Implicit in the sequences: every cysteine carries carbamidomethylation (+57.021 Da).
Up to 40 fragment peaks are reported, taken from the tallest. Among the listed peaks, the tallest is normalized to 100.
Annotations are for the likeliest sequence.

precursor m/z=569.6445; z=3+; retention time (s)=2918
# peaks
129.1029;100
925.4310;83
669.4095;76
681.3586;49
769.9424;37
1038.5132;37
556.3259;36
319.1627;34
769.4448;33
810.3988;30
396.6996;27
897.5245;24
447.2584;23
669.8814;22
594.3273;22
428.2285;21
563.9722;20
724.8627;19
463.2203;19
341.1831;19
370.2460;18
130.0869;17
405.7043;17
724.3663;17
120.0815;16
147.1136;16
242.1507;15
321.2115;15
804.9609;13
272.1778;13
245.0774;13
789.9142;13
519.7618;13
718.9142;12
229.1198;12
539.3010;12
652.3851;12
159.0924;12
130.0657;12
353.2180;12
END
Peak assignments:
  147.1136 y1
  319.1627 y3
  447.2584 y4
  594.3273 y5
  681.3586 y6
  341.1831 y6++
  810.3988 y7
  405.7043 y7++
  925.4310 y8
  463.2203 y8++
  1038.5132 y9
  519.7618 y9++
  789.9142 y13++
  370.2460 b3
  556.3259 b4
  669.4095 b5
  897.5245 b7
  129.1029 y1-H2O
  130.0869 y1-NH3
  396.6996 y7-H2O++
  724.3663 y12-H2O++
  724.8627 y12-NH3++
  353.2180 b3-NH3
  539.3010 b4-NH3
  652.3851 b5-NH3
  563.9722 parent-NH3+++
  229.1198 LD internal
  242.1507 LQ internal
  245.0774 DE internal
  428.2285 LQW internal
  120.0815 imm F
  159.0924 imm W
Proposed peptides:
1) KLQWLLDESFKGDK, confident
Modified residues: none
Cleavages seen: 11 of 13
Taxon: Homo sapiens
Order not shown by the fragments: L2-Q3, G12-D13

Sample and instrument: Sample source (organism): Homo sapiens. The experiment used HCD for fragmentation.